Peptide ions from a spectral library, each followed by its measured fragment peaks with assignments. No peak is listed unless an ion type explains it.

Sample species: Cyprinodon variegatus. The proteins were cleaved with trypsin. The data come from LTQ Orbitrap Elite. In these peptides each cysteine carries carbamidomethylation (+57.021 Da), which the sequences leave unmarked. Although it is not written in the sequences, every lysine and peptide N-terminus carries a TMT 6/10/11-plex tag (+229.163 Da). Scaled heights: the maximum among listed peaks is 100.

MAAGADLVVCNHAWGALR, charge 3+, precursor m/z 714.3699
- (110.071, 21) <immonium H>
- (159.092, 2) <immonium W>
- (175.119, 11) <y1>
- (209.104, 3) <internal HA>
- (230.170, 17) <intact tag>
- (244.093, 2) <internal GAD>
- (252.110, 4) <internal NH>
- (271.177, 7) <y2-NH3>
- (315.146, 4) <internal AWG>
- (333.217, 4) <a1>
- (361.211, 8) <b1>
- (412.140, 7) <internal CNH>
- (416.263, 9) <y4>
- (432.248, 5) <b2>
- (503.285, 9) <b3>
- (560.307, 9) <b4>
- (602.342, 14) <y5>
- (631.341, 7) <b5>
- (673.378, 25) <y6>
- (746.369, 100) <b6>
- (810.436, 9) <y7>
- (859.454, 31) <b7>
- (958.518, 16) <b8>
- (1084.514, 10) <y9>
- (1183.573, 8) <y10>
Confidence in the match: high, 99%

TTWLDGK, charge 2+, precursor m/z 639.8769
- (159.092, 6) <immonium W>
- (230.170, 100) <intact tag>
- (303.223, 10) <a1>
- (331.218, 21) <b1>
- (376.276, 18) <y1>
- (404.271, 5) <a2>
- (414.255, 4) <b2-H2O>
- (432.266, 19) <b2>
- (433.297, 39) <y2>
- (531.296, 2) <y3-NH3>
- (548.324, 27) <y3>
- (590.349, 12) <a3>
- (600.334, 2) <b3-H2O>
- (618.344, 13) <b3>
- (661.411, 8) <y4>
- (703.434, 3) <a4>
- (731.433, 5) <b4>
- (846.454, 10) <b5>
- (1278.749, 20) <p>
Confidence in the match: high, 99%

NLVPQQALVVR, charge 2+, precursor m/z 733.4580
- (101.071, 8) <immonium Q>
- (112.087, 3) <immonium R-NH3>
- (158.092, 4) <y1-NH3>
- (175.119, 38) <y1>
- (185.165, 2) <internal LV-CO>
- (198.124, 6) <internal PQ-CO>
- (200.103, 6) <internal QA>
- (213.159, 3) <internal LV>
- (226.119, 33) <internal PQ>
- (230.170, 43) <intact tag>
- (257.125, 3) <internal QQ>
- (257.161, 9) <y2-NH3>
- (274.187, 8) <y2>
- (284.197, 2) <internal ALV>
- (313.187, 6) <internal QAL>
- (316.218, 19) <a1>
- (328.161, 4) <internal QQA>
- (344.213, 83) <b1>
- (354.177, 43) <internal PQQ>
- (356.230, 5) <y3-NH3>
- (373.255, 5) <y3>
- (412.255, 3) <internal QALV>
- (425.214, 40) <internal PQQA>
- (429.302, 41) <a2>
- (457.297, 78) <b2>
- (486.340, 4) <y4>
- (528.371, 13) <a3>
- (538.298, 27) <internal PQQAL>
- (539.340, 2) <b3-NH3>
- (556.366, 100) <b3>
- (637.367, 17) <internal PQQALV>
- (685.437, 5) <y6>
- (753.482, 2) <a5>
- (781.477, 22) <b5>
- (813.497, 7) <y7>
- (893.517, 12) <y8-NH3>
- (909.532, 11) <b6>
- (910.546, 98) <y8>
- (963.546, 3) <b7-NH3>
- (980.573, 10) <b7>
- (1009.614, 21) <y9>
- (1122.697, 18) <y10>
- (1465.899, 31) <p>
Confidence in the match: high, 99%

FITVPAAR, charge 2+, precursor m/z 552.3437
- (112.087, 6) <immonium R-NH3>
- (120.081, 8) <immonium F>
- (158.092, 17) <y1-NH3>
- (175.119, 72) <y1>
- (229.129, 20) <y2-NH3>
- (230.170, 100) <intact tag>
- (240.134, 17) <internal PAA>
- (246.156, 4) <y2>
- (257.161, 10) <y5^2>
- (300.167, 11) <y3-NH3>
- (349.244, 28) <a1>
- (377.239, 49) <b1>
- (397.219, 56) <y4-NH3>
- (414.246, 41) <y4>
- (462.327, 10) <a2>
- (490.323, 37) <b2>
- (496.286, 5) <y5-NH3>
- (513.314, 11) <y5>
- (563.375, 8) <a3>
- (573.358, 19) <b3-H2O>
- (591.370, 83) <b3>
- (614.362, 22) <y6>
- (662.443, 13) <a4>
- (672.429, 8) <b4-H2O>
- (690.439, 46) <b4>
- (727.445, 29) <y7>
- (858.523, 8) <b6>
- (1103.676, 57) <p>
Confidence in the match: high, 99%

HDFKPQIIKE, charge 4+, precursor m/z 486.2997
- (110.071, 1) <immonium H>
- (120.081, 15) <immonium F>
- (148.060, 2) <y1>
- (198.124, 3) <internal PQ-CO>
- (226.119, 11) <internal PQ>
- (230.170, 61) <intact tag>
- (339.203, 1) <internal PQI>
- (339.234, 7) <a1>
- (367.229, 15) <b1>
- (455.320, 1) <internal KP>
- (471.349, 3) <internal IK>
- (482.256, 41) <b2>
- (505.318, 36) <y2>
- (601.329, 16) <a3>
- (618.402, 19) <y3>
- (620.364, 2) <internal DFK>
- (629.324, 9) <b3>
- (662.891, 1) <b7^2>
- (731.487, 6) <y4>
- (842.520, 3) <y5-NH3>
- (859.544, 2) <y5>
- (956.593, 1) <y6>
- (958.587, 42) <a4>
- (968.574, 3) <b4-H2O>
- (986.582, 100) <b4>
- (1083.633, 5) <b5>
- (1183.698, 19) <a6>
- (1211.693, 29) <b6>
Confidence in the match: high, 99%